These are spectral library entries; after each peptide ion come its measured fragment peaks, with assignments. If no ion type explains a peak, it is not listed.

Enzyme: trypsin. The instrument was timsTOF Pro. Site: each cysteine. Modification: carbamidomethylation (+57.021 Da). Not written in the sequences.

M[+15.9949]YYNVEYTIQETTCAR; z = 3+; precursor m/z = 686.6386
295.6374 / 5 y5-18^2, 406.1914 / 8 y3, 410.1732 / 5 b3-64,
441.1793 / 8 internal YYN, 507.2336 / 12 y4, 588.2144 / 6 b4,
608.2830 / 65 y5, 623.2869 / 9 b5-64, 719.3134 / 9 y6-18,
737.3224 / 84 y6, 752.3246 / 7 b6-64, 788.3307 / 12 a6,
816.3234 / 72 b6, 847.3669 / 25 y7-18, 848.3502 / 28 y7-17,
865.3803 / 100 y7, 915.3904 / 11 b7-64, 978.4732 / 24 y8,
979.3909 / 7 b7, 980.3975 / 8 b7+i, 1062.4298 / 15 b8-18
Reliability: firm, 99%

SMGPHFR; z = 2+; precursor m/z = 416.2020
235.1199 / 4 internal PH, 285.1345 / 6 internal HF, 322.1825 / 5 y2,
459.2445 / 31 y3, 539.2693 / 3 y4-17, 556.2975 / 23 y4,
596.2883 / 19 y5-17, 613.3189 / 100 y5, 744.3543 / 19 y6
Reliability: firm, 99%